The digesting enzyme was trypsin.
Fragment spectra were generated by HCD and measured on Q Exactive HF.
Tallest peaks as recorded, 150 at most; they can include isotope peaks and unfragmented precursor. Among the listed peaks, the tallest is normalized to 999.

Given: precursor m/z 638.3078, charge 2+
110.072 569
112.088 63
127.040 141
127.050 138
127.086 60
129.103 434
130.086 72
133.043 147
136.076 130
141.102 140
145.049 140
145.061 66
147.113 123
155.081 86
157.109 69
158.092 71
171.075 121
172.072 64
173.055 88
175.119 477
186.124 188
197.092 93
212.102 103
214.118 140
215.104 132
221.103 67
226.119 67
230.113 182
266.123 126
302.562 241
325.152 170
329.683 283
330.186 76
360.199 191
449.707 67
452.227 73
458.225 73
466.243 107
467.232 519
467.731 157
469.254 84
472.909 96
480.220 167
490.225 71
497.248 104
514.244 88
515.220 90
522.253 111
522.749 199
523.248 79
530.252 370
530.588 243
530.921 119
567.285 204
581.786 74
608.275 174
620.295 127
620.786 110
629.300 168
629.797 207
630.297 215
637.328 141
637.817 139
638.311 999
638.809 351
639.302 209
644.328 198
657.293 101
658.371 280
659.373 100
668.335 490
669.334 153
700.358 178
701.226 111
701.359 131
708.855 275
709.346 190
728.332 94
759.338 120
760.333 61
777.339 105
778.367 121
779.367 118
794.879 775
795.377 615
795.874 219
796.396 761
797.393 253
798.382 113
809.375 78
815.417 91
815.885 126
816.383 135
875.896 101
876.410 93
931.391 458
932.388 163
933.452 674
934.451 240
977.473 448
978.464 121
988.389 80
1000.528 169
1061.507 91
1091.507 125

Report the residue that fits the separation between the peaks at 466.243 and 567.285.
Peak-to-peak difference 101.042; matches threonine (T), residue mass 101.048.

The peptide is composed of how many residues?
Length: 11 residues.

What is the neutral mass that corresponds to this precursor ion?
Using (m/z − 1.00728) × 2, the mass is 1274.601 Da.

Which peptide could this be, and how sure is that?
[Acetyl]-ATQHQTTGAYR (99%)

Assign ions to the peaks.
m/z 175.12: y1
m/z 466.24: y4
m/z 567.29: y5
m/z 668.34: y6
m/z 796.40: y7
m/z 933.45: y8
m/z 467.23: y8 2+
m/z 1061.51: y9
m/z 581.79: y10 2+
m/z 215.10: b2
m/z 480.22: b4
m/z 608.28: b5
m/z 157.11: y1-H2O
m/z 158.09: y1-NH3
m/z 458.23: y8-H2O 2+
m/z 522.25: y9-H2O 2+
m/z 522.75: y9-NH3 2+
m/z 197.09: b2-H2O
m/z 325.15: b3-H2O
m/z 452.23: a4
m/z 629.30: p-H2O 2+
m/z 629.80: p-NH3 2+
m/z 638.31: p 2+
m/z 212.10: internal TGA-H2O
m/z 230.11: internal TGA
m/z 110.07: imm. H
m/z 112.09: imm. R-NH3
m/z 136.08: imm. Y
m/z 467.73: y8 2+ 13C
m/z 523.25: y9-NH3 2+ 13C
m/z 630.30: p-NH3 2+ 13C
m/z 638.81: p 2+ 13C
m/z 669.33: y6 13C
m/z 797.39: y7 13C
m/z 934.45: y8 13C